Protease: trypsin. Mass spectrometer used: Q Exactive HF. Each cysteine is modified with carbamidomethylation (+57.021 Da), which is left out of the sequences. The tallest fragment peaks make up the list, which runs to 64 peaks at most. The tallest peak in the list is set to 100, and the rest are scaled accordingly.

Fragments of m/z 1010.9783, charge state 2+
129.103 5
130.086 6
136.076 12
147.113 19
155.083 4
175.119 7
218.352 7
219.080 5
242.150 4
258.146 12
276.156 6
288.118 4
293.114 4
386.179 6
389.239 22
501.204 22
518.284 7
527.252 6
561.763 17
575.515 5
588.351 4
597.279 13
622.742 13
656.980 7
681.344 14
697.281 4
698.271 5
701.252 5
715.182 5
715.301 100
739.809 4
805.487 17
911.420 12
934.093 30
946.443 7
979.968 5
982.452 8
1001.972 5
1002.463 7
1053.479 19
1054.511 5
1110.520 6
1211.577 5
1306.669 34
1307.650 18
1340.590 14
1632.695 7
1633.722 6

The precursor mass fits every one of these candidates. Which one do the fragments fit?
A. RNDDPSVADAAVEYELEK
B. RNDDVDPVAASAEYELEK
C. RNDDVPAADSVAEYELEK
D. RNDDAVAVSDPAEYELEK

Candidate B: RNDDVDPVAASAEYELEK.

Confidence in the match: firm, 99%
Peak annotations: y1 147.113, y2 276.156, y3 389.239, y4 518.284, y5 681.344, y10 1110.520, y12 1306.669, b3 386.179, b4 501.204, b6 715.301, b8 911.420, b9 982.452, b10 1053.479, b10++ 527.252, b12 1211.577, b13 1340.590, b15 1632.695, y1-H2O 129.103, y1-NH3 130.086, y2-H2O 258.146, b6-H2O 697.281, b6-NH3 698.271, b11-H2O++ 561.763, b12-H2O++ 597.279, prec-H2O++ 1001.972, prec-NH3++ 1002.463, int VAA 242.150, int SAE 288.118, int EY 293.114, Y immonium 136.076